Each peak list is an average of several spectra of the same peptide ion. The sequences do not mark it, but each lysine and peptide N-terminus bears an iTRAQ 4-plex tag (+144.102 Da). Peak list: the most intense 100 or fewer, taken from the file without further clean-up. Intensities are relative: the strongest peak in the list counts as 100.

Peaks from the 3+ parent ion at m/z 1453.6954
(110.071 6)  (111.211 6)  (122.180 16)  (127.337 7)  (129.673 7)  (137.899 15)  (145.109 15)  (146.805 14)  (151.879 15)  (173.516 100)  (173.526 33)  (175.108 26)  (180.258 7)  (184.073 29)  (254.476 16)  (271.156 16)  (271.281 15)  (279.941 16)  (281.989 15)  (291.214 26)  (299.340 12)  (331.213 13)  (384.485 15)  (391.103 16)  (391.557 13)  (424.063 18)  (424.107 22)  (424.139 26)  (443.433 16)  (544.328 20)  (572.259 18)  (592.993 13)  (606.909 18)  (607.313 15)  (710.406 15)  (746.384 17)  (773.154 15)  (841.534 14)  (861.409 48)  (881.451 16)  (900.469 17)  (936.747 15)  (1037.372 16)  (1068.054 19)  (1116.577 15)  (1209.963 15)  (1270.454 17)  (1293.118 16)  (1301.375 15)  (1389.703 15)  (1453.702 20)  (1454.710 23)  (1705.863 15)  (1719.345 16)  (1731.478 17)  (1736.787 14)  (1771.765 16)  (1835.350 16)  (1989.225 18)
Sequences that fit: {"VSVNSDDPGM(+15.99)FLTNITDNYEELYTHLNFTLADFMK": 0.45, "VSVNSDDPGMFLTNITDNYEELYTHLNFTLADFM(+15.99)K": 0.10, "other": 0.45}
The peaks do not settle the modification site.
Matched peaks (first sequence): 291.214 y1, 1116.577 y8, 331.213 b2, 544.328 b4, 746.384 b6, 861.409 b7, 607.313 y9-NH3(2+), 1453.702 p(3+), 110.071 H immonium, 145.109 intact tag

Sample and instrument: Taxonomy: Plasmodium falciparum. Fragmentation = HCD.